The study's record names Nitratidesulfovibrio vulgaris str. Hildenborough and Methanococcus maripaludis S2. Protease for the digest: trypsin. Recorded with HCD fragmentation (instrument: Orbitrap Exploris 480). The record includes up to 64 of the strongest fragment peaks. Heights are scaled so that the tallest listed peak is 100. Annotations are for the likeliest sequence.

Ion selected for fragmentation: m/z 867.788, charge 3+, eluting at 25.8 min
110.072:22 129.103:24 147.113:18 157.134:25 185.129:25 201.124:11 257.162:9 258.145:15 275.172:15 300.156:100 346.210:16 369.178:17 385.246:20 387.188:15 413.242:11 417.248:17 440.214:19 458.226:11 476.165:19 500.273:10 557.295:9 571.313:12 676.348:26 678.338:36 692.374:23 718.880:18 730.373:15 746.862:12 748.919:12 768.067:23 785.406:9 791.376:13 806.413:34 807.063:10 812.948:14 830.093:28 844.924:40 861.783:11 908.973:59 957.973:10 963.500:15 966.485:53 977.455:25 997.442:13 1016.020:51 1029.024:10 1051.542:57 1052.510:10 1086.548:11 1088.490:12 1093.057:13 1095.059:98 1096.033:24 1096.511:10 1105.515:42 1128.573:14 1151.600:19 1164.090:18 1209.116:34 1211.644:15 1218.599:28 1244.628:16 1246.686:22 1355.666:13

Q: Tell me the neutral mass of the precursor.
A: 2600.342 Da, found by subtracting 1.00728 from the m/z and multiplying the difference by 3.

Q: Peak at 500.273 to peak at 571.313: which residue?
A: The spacing of 71.040 matches alanine (A), whose residue mass is 71.037.

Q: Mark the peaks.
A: 147.113 is y1; 275.172 is y2; 346.210 is y3; 417.248 is y4; 676.348 is y6; 791.376 is y7; 977.455 is y8; 1105.515 is y9; 1218.599 is y10; 1355.666 is y11; 678.338 is y11++; 746.862 is y12++; 844.924 is y14++; 908.973 is y15++; 966.485 is y16++; 1016.020 is y17++; 1051.542 is y18++; 1095.059 is y19++; 1151.600 is y20++; 768.067 is y20+++; 1209.116 is y21++; 806.413 is y21+++; 1244.628 is y22++; 830.093 is y22+++; 185.129 is b2; 300.156 is b3; 413.242 is b4; 500.273 is b5; 571.313 is b6; 785.406 is b8; 1246.686 is b12; 692.374 is b13++; 748.919 is b14++; 812.948 is b15++; 963.500 is b17++; 1029.024 is b18++; 1093.057 is b19++; 1128.573 is b20++; 1164.090 is b21++; 129.103 is y1-H2O; 257.162 is y2-H2O; 258.145 is y2-NH3; 387.188 is y7-H2O++; 1088.490 is y9-NH3; 957.973 is y16-NH3++; 1086.548 is y19-NH3++; 157.134 is a2; 385.246 is a4; 861.783 is precursor-H2O+++; 201.124 is int LS; 110.072 is Imm-H

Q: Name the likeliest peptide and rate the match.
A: {"IADLSAVDKPVHHIQWDMQAAQK": 0.99}